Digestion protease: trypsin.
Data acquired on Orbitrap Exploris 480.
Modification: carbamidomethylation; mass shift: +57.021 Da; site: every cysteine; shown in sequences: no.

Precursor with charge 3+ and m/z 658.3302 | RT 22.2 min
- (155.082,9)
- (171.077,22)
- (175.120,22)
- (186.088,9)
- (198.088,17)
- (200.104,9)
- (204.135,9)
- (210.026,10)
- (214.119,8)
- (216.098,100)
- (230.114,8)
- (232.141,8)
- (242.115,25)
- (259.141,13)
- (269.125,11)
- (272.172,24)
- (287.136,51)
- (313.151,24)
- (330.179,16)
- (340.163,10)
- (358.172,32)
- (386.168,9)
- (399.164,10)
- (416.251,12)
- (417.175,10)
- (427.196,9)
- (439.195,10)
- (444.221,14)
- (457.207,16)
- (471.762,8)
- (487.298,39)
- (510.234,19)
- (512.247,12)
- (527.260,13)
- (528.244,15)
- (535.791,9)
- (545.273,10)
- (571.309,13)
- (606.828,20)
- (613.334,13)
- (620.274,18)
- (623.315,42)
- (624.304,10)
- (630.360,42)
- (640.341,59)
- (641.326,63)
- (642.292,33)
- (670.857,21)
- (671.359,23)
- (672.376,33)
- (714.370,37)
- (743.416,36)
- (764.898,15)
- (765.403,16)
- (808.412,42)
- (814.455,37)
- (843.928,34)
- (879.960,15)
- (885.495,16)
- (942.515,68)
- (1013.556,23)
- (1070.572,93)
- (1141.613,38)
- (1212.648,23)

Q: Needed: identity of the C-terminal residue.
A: Arginine, written R.

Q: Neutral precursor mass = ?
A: The m/z less the proton mass (1.00728), all multiplied by 3, is 1971.969 Da.

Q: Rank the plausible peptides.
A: SGAAASTSGAAAGAGAAAGQPSKR
Reliability: very high, 99%

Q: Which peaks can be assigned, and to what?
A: b3+ 216.098; y12+ 1070.572; y10+ 942.515; b4+ 287.136; y19++ 808.412; y4+ 487.298; y13+ 1141.613; y17++ 714.370; y8+ 814.455; y7+ 743.416; y20++ 843.928; y6+ 672.376; b5+ 358.172; int QPS 313.151; y14+ 1212.648; y11+ 1013.556; y16++ 13C 671.359; y1+ 175.120; y16++ 670.857; y14++ 606.828; b3-H2O+ 198.088; a5+ 330.179; y9+ 885.495; y18++ 13C 765.403; b7-H2O+ 528.244; y18++ 764.898; a4+ 259.141; y13++ 571.309; b4-H2O+ 269.125; b5-H2O+ 340.163; y12++ 535.791; int GAA 200.104; b6-H2O+ 427.196; int GQ 186.088; int AAA 214.119; y10++ 471.762; int AAS 230.114

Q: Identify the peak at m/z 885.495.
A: mz=885.495; ion=y9+; description=the last 9 residues (AAAGQPSKR), charge 1+

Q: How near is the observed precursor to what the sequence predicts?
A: The error is -1.8 ppm, given a calculated m/z of 658.3314.

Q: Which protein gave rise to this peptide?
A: peptidylprolyl isomerase (CHLRE_02g092250v5, A0A2K3E1B6), residues 404 to 427.